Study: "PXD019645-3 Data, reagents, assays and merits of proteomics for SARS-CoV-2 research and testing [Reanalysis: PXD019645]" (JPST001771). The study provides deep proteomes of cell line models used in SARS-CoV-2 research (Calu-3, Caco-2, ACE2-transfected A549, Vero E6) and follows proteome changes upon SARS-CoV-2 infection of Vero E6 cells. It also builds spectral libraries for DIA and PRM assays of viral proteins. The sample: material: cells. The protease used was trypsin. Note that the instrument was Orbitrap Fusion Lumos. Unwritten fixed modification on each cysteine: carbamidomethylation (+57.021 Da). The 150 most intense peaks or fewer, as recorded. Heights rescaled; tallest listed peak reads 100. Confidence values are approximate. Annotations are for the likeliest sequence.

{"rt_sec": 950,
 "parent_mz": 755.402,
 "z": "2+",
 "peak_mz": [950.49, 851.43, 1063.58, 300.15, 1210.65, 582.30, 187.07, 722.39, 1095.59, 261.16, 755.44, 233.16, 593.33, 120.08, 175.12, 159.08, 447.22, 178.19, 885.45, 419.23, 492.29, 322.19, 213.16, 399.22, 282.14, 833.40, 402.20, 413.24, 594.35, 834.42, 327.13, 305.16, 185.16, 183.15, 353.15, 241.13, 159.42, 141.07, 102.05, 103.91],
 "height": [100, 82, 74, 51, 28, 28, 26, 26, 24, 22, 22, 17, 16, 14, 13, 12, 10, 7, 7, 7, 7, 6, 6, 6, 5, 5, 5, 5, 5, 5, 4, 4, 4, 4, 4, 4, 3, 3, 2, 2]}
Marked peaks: 175.12 y1; 322.19 y2; 492.29 y4; 593.33 y5; 722.39 y6; 851.43 y7; 950.49 y8; 1063.58 y9; 1210.65 y10; 187.07 b2; 300.15 b3; 447.22 b4; 305.16 y2-NH3; 833.40 y7-H2O; 282.14 b3-H2O; 159.08 a2; 419.23 a4; 185.16 int LV-CO; 213.16 int LV; 233.16 int LF-CO; 261.16 int LF; 102.05 immonium E; 120.08 immonium F
Best hit: GELFLVEETGLFR
P(correct): 99%
Monoisotopic mass: 1508.7875 Da | Bond coverage: 10 of 12 | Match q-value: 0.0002 | Neutral mass: 1508.789 Da | Order not shown by the fragments: G1-E2, G10-L11